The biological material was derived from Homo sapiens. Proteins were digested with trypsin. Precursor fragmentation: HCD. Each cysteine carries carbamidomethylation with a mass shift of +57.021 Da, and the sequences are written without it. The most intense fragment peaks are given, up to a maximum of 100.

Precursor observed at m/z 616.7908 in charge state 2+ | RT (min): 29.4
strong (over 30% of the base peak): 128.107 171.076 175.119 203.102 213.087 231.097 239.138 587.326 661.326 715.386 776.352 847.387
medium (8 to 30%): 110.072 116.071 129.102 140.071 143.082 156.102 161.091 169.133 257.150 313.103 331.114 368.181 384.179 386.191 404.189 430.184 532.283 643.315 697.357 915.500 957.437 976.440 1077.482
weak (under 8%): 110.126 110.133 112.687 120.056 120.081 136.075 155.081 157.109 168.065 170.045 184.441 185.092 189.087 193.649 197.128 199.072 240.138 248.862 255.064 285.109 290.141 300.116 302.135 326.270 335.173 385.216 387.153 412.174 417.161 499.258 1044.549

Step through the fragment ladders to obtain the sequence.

Converting the precursor at m/z 616.7908 (2+) to neutral mass gives 1231.567 Da.

In the y series, reading runs from the C-terminus and begins at water plus a proton (19.018):
y1 175.119: +156.101 = R
y2 290.141: +115.022 = D
y3 404.189: +114.048 = N
y4 532.283: +128.094 = K
y5 661.326: +129.043 = E
y6 776.352: +115.026 = D
y7 847.387: +71.035 = A
y8 976.440: +129.053 = E
y9 1077.482: +101.042 = T
Delta mass, final y ion to intact peptide (MH+): 155.09 = L/I with the terminal +42.01

Stepping through the b ions from the N-terminus, beginning from a proton (1.007):
b1 156.102: +155.095 = L/I with the terminal +42.01
b2 257.150: +101.048 = T
b3 386.191: +129.041 = E

We match the spectrum to (+42.01)-ITEADEKNDR, calculated mass 1231.568 Da. The mass differences alone cannot distinguish L from I.

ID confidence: confident, 99%
Fragment ions: 175.119 y1, 290.141 y2, 404.189 y3, 532.283 y4, 661.326 y5, 776.352 y6, 847.387 y7, 976.440 y8, 1077.482 y9, 156.102 b1, 257.150 b2, 386.191 b3, 157.109 y1-H2O, 643.315 y5-H2O, 239.138 b2-H2O, 368.181 b3-H2O, 128.107 a1, 203.102 int. TE-CO, 213.087 int. TE-H2O, 231.097 int. TE, 302.135 int. TEA, 417.161 int. TEAD